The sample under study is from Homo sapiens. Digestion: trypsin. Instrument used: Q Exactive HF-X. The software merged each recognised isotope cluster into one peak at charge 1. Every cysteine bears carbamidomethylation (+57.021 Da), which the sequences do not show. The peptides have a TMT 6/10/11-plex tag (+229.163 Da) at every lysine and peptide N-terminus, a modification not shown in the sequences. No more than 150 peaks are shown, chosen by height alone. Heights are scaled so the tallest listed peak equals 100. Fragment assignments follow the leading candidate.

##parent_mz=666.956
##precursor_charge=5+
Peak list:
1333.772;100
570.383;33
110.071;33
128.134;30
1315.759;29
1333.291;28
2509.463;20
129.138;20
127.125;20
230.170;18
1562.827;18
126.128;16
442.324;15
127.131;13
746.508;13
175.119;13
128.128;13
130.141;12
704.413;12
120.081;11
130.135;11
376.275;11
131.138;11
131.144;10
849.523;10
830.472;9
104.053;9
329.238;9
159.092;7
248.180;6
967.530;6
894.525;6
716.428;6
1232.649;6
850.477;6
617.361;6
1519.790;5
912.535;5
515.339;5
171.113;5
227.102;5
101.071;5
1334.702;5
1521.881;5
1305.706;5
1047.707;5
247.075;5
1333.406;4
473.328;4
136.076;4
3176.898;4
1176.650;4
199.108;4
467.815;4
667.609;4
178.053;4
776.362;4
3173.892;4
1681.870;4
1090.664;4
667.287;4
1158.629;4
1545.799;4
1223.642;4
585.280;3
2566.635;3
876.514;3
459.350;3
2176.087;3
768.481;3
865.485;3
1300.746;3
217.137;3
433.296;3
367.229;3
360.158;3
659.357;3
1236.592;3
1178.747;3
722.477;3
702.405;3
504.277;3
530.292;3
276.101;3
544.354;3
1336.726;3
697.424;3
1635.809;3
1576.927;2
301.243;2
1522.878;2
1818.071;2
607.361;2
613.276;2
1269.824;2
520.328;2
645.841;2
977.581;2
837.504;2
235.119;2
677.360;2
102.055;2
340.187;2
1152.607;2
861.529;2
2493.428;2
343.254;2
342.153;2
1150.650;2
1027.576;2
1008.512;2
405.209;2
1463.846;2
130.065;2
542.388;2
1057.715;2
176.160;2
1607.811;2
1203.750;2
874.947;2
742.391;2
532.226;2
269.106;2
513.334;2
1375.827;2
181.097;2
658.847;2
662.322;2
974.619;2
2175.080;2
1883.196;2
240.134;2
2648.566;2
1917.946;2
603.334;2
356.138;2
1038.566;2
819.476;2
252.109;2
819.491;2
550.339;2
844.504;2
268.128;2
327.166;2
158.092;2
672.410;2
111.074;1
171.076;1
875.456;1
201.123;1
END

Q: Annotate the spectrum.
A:
y1 +R 175.119
y3 +TE 405.209
y4 +V 504.277
y5 +I 617.361
y6 +V 716.428
y7 +N 830.472
y8 +H 967.530
y9 +A 1038.566
y10 +N 1152.607
y11 +A 1223.642
y12 +L 1336.726
y14 +PE 1562.827
y17 +SMH 1917.946
y20 +GSL 2175.080
b1 +V 329.238
b2 +I 442.324
b3 +Q 570.383
b5 +PT 768.481
b7 +SG 912.535
y1-17 158.092
y14-17 1545.799
y15-18 1681.870
b6-18 837.504
b7-18 894.525
a1 301.243
a3 542.388
int SGM 276.101
int QPT 327.166
int PEL 340.187
int SMH 356.138
Q immonium 101.071
E immonium 102.055
M immonium 104.053
H immonium 110.071
tag ion 230.170
reporter 126.128
reporter 127.125
reporter 127.131
reporter 128.128
reporter 128.134
reporter 129.138
reporter 130.135
reporter 130.141
reporter 131.138
reporter 131.144
H immonium 13C 111.074
y20 13C 2176.087

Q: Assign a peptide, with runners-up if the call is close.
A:
  VIQPTSGMIGSLSMHPELANAHNVIVTER (prob. 99%)

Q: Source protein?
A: Desmoglein-1 (DSG1, Q02413), residues 926 to 954.